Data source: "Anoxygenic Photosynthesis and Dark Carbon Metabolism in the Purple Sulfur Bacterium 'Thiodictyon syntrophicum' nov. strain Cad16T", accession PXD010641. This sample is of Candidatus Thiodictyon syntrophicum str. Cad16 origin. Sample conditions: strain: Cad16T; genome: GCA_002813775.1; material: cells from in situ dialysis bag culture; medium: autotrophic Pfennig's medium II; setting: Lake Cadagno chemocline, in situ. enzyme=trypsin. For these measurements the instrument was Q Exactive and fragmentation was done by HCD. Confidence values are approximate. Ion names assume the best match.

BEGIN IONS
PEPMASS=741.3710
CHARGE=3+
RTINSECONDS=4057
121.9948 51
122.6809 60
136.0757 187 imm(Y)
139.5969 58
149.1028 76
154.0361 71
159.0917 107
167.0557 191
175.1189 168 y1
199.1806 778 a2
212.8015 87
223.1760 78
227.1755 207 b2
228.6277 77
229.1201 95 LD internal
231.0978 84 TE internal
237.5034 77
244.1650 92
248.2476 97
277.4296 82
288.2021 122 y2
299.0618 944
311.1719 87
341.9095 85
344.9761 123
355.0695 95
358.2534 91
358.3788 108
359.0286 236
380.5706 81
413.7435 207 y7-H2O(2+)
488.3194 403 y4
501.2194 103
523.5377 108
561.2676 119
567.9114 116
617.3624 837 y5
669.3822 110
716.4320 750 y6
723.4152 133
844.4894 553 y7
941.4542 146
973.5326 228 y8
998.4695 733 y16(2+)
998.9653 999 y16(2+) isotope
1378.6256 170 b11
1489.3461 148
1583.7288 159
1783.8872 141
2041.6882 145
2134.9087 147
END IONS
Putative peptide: LLDEDRENYTEQVETVLR, very likely
Modified residues: none
Molecular formula: C94H152N26O36
Calculated monoisotopic mass: 2221.0863 Da
Precursor error: +2.2 ppm
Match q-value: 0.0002
From protein: Gas vesicle protein GvpFL (THSYN_18685, A0A2K8UB29)
Protein positions: 170-187
Precursor neutral mass: 2221.091 Da
Order not fixed by the main ion series: D3-T10, T15-V16